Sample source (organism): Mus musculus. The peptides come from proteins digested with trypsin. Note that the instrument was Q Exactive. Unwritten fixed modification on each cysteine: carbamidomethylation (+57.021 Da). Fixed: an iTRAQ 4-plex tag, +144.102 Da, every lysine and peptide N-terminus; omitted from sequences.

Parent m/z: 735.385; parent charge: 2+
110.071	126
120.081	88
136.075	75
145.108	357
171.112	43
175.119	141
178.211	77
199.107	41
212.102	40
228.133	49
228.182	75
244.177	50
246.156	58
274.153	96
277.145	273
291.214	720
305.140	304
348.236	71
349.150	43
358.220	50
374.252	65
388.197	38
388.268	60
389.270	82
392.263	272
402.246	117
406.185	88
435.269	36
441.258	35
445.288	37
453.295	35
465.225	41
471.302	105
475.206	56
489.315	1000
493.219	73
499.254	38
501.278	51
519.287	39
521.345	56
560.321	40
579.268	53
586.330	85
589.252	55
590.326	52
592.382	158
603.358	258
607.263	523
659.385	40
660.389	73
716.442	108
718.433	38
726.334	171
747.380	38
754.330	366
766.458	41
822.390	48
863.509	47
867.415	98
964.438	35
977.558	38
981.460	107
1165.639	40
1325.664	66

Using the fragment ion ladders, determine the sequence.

The precursor, m/z 735.385 with charge state 2+, has neutral mass 1468.755 Da.

y-ion ladder, read starting at the C-terminus, from H2O plus a proton (19.018):
y1 291.214: +272.196 = K(+144.10)
y2 392.263: +101.049 = T
y3 489.315: +97.052 = P
y4 603.358: +114.043 = N
y5 716.442: +113.084 = L/I
y6 863.509: +147.067 = F
y7 977.558: +114.049 = N
y9 1165.639: +188.081 = possibly G + M, or S + T
Spacing between the final y ion and MH+: 304.12 = C(+57.02) with the terminal +144.10

b series read N-terminus first; origin at a proton (1.007):
b1 305.140: +304.133 = C(+57.02) with the terminal +144.10
b2 406.185: +101.045 = T
b3 493.219: +87.034 = S
b4 607.263: +114.044 = N
b5 754.330: +147.067 = F
b6 867.415: +113.085 = L/I
b7 981.460: +114.045 = N
MH+ - H2O - last b ion: 470.29 = a gap of unknown composition

Calculated mass 1468.759 Da; matched peptide CTSNFLNPTK. Telling L from I takes more than these masses.

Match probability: 99%
Fragment assignments:
* 291.214 = y1
* 392.263 = y2
* 489.315 = y3
* 603.358 = y4
* 716.442 = y5
* 863.509 = y6
* 977.558 = y7
* 1165.639 = y9
* 305.140 = b1
* 406.185 = b2
* 493.219 = b3
* 607.263 = b4
* 754.330 = b5
* 867.415 = b6
* 981.460 = b7
* 374.252 = y2-H2O
* 471.302 = y3-H2O
* 586.330 = y4-NH3
* 475.206 = b3-H2O
* 589.252 = b4-H2O
* 964.438 = b7-NH3
* 277.145 = a1
* 465.225 = a3
* 579.268 = a4
* 726.334 = a5
* 171.112 = internal PT-CO
* 199.107 = internal PT
* 212.102 = internal NP
* 228.133 = internal LN
* 349.150 = internal SNF
* 120.081 = immonium F
* 145.108 = whole tag